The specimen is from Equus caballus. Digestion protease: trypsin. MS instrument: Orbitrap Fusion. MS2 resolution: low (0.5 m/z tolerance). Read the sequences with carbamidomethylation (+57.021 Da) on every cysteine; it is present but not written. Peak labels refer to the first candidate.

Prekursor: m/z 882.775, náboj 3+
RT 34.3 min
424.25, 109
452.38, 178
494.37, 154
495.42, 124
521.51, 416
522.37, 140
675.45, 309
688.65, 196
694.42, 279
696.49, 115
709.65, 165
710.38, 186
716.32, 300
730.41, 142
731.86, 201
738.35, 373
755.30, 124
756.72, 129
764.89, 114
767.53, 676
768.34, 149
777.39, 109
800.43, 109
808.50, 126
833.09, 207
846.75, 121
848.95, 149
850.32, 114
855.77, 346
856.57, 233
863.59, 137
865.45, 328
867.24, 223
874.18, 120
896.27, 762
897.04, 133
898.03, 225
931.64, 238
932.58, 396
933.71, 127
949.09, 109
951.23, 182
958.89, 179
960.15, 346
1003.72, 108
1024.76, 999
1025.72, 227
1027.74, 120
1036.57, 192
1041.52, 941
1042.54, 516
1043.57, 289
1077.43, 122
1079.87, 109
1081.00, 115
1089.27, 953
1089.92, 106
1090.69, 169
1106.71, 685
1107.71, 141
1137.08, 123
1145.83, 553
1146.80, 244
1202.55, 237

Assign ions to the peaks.
y10(2+) 675.45; b6-H2O 710.38; y11(2+) 731.86; y12(2+) 767.53; y6 808.50; b15(2+) 855.77; y15(2+) 896.27; y16(2+) 960.15; y17(2+) 1024.76; y18(2+) 1089.27; y19(2+) 1145.83

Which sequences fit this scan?
ENLLEEQGSIALRQEQIDNQYR
Estimated confidence: 0.99
Close rivals: nothing close

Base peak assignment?
m/z 1024.76 is labelled y17(2+), which refers to the last 17 residues (EQGSIALRQEQIDNQYR), charge 2+.

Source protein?
Spectrin alpha chain, non-erythrocytic 1 (SPTAN1, F6UPM7), residues 1045 to 1066.